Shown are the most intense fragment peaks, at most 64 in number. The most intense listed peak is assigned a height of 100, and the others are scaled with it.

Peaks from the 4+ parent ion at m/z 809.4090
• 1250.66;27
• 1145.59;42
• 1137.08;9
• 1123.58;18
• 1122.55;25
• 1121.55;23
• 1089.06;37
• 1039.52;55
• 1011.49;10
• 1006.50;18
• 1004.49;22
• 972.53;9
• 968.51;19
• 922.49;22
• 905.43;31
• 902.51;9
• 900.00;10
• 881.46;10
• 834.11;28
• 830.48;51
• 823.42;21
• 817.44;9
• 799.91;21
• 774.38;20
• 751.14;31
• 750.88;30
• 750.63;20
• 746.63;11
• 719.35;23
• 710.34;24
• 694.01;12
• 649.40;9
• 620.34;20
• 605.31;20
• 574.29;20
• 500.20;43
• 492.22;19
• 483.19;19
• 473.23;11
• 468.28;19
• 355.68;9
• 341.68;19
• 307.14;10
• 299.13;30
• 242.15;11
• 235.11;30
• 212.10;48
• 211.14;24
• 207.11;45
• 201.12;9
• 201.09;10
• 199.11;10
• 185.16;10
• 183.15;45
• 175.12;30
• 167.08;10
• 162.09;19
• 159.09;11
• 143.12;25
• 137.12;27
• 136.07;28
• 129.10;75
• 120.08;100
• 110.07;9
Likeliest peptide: FSPN(deam)SSNPIIVSC(cam)GWDKLVKVWNLANC(cam)K
P(correct): 0.40
Runners-up: FSPNSSN(deam)PIIVSC(cam)GWDKLVKVWNLANC(cam)K (prob. 0.35); FSPNSSNPIIVSC(cam)GWDKLVKVWNLANC(cam)K with an M+1 precursor (prob. 0.15)
Protein match: Small ribosomal subunit protein RACK1 (RACK1, P63244); Location: 156-183; Taxon: Homo sapiens; Neutral mass: 3233.607 Da
Peak identities for the leading candidate: 120.08 = imm(F), 129.10 = y1-H2O, 159.09 = imm(W), 207.11 = a2, 235.11 = b2, 299.13 = int SNP, 307.14 = y2, 492.22 = y4, 605.31 = y5, 719.35 = y6, 750.88 = y26++++, 751.14 = y26++++ M+1, 834.11 = y21+++, 905.43 = y7, 1004.49 = y8, 1039.52 = y17++, 1089.06 = y18++, 1137.08 = y19-NH3++, 1145.59 = y19++, 1250.66 = y21++

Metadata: The analysed material came from Homo sapiens. Primary human proximal tubular epithelial cells treated with hormones; lysates mixed with heavy SILAC spike-in standard, digested, fractionated (about 9 fractions per sample), analysed by LC-MS/MS on a Q Exactive. Experimental condition: material: primary proximal tubular epithelial cells; method: SILAC spike-in (heavy reference), Q Exactive. MS2 fragmentation method: HCD.